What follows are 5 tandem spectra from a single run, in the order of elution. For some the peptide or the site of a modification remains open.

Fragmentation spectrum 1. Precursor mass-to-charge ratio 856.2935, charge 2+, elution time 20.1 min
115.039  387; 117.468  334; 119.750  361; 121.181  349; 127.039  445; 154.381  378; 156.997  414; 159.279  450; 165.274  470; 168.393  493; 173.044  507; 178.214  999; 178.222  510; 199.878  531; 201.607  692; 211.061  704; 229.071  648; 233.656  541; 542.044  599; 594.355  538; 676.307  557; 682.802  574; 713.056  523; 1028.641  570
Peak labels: no ion series assigned
Hits: unknown

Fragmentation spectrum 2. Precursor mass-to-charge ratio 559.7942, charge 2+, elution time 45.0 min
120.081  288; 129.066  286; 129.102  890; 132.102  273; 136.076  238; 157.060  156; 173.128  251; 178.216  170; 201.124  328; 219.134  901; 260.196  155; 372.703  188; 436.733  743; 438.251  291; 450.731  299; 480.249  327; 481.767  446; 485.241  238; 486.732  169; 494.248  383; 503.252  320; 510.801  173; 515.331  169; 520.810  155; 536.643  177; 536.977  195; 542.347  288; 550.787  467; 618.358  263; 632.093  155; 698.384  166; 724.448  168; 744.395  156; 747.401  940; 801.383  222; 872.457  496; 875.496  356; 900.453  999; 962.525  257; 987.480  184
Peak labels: y1 +L = 132.102; y2 +S = 219.134; y5 +KRD = 618.358; y6 +E = 747.401; y7 +K = 875.496; y7++ = 438.251; b7 = 900.453; b7++ = 450.731; b8 +S = 987.480; b8++ = 494.248; y2-H2O = 201.124; b8-H2O++ = 485.241; a7 = 872.457; precursor-H2O++ = 550.787
Hits:
1. NEKEKRDSL | highly likely

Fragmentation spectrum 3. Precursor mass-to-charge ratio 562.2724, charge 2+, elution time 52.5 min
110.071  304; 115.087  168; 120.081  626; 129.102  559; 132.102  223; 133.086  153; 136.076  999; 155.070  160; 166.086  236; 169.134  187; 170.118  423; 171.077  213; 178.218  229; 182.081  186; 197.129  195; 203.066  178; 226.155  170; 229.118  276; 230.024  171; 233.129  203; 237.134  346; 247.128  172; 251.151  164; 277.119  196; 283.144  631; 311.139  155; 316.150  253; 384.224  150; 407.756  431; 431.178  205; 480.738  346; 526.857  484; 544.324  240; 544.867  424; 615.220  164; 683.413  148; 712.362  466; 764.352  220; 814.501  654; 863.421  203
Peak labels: no ion series assigned
Hits: unknown

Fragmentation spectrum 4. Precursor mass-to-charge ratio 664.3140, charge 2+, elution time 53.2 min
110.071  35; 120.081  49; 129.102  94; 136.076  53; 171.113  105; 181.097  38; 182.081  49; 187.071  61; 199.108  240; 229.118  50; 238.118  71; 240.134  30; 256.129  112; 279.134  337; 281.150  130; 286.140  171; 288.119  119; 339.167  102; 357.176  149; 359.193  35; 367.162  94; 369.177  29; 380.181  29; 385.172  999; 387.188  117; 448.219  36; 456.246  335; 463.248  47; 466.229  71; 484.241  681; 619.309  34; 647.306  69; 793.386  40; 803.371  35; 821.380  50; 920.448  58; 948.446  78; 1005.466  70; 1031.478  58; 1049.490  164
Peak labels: y1 +Y = 182.081; y2 +P = 279.134; y3 +T = 380.181; b2 +LD = 229.118; b5++ +YRE = 339.167; b8 +DGV = 948.446; b9 +T = 1049.490; b9-H2O = 1031.478; a8 = 920.448; imm(Y) = 136.076
Hits:
1. LDYREDGVTPY | highly likely

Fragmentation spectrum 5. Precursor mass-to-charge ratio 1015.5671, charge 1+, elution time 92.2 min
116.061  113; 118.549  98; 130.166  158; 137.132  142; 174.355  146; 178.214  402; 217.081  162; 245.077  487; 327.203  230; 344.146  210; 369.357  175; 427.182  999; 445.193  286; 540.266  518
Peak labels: b2 +DE = 245.077; b3 +V = 344.146; b4 +T = 445.193; b4-H2O = 427.182; b5-H2O = 540.266; a2 = 217.081; int IVN = 327.203
Hits:
1. DEVTIVNIL | highly likely

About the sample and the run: Taxonomy: Homo sapiens. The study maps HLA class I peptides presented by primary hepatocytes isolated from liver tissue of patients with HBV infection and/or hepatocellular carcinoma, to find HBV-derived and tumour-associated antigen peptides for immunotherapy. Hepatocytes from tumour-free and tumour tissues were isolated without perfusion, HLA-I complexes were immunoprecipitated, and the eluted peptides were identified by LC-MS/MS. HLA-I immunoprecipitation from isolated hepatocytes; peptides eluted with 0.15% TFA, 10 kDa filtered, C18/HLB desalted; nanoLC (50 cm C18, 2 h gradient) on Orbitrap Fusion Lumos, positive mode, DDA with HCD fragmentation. The peptides were not produced by a protease digestion step. Setup: Orbitrap Fusion Lumos, HCD.